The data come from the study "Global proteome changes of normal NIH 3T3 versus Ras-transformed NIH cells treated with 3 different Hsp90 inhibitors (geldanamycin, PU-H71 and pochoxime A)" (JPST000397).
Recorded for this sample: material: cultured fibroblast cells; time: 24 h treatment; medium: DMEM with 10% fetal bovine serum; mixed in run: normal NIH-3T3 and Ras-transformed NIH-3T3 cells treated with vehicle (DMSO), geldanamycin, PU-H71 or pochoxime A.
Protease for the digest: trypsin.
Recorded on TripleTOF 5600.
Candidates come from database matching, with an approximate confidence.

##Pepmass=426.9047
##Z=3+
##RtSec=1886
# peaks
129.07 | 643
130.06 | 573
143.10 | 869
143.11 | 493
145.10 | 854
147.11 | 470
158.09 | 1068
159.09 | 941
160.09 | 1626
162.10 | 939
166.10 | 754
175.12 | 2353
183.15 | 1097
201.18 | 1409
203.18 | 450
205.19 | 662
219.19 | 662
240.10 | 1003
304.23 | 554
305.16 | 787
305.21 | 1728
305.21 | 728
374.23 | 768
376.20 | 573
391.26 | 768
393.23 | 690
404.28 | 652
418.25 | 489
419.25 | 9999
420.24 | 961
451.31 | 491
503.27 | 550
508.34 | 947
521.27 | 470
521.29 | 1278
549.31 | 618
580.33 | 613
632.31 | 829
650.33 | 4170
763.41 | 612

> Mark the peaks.
- y1-NH3, 158.09
- y1, 175.12
- y2-NH3, 305.16
- tag ion, 305.21
- y3-NH3, 376.20
- a1, 391.26
- y3, 393.23
- b1, 419.25
- y4, 521.29
- y5-H2O, 632.31
- y5, 650.33
- y6, 763.41

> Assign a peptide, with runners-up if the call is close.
{"(itraq8)-NPLEQAFR": "confident, 99%"}